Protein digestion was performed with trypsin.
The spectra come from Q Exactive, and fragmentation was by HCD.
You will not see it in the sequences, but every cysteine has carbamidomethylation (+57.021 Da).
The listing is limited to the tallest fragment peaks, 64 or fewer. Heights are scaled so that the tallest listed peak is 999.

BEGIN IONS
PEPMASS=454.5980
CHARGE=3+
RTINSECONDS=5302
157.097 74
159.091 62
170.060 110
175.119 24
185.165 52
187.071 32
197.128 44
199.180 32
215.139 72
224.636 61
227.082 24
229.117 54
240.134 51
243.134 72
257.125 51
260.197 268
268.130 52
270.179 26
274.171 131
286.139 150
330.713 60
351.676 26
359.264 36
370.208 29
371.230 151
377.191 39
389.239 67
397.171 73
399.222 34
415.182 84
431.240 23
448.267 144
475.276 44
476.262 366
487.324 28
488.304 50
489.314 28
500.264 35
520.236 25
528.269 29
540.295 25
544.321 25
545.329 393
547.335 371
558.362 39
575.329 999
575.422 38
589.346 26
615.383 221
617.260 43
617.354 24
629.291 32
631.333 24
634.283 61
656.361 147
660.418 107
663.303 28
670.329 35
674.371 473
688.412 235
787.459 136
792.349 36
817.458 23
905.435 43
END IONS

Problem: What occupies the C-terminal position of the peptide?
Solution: Lysine, i.e. K.

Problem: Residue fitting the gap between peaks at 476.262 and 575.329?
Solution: Here the gap is 99.067, a match for valine (V) with its residue mass of 99.068.

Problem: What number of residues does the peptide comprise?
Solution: 12 residues long.

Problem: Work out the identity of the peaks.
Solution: 157.10: int(GV); 187.07: int(EG); 215.14: int(IE-CO); 229.12: int(VE); 243.13: int(IE); 260.20: y2; 268.13: int(EGV-H2O); 286.14: int(EGV); 371.23: y3-H2O; 377.19: b3; 389.24: y3; 399.22: int(VIEG); 415.18: int(EGVE); 448.27: a4; 476.26: b4; 488.30: y4; 545.33: y5; 547.34: a5; 575.33: b5; 656.36: y6-H2O; 660.42: a6; 674.37: y6; 688.41: b6; 787.46: y7; 817.46: b7

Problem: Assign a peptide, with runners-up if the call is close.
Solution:
1. YRGVVIEGVEIK (prob. 0.99)
Probable second peptide in the scan: DKFENIGAQLVK, 3+, precursor 454.59. Ions: 359.26: y3; 487.32: y4; 520.24: b4; 558.36: y5; 615.38: y6; 634.28: b5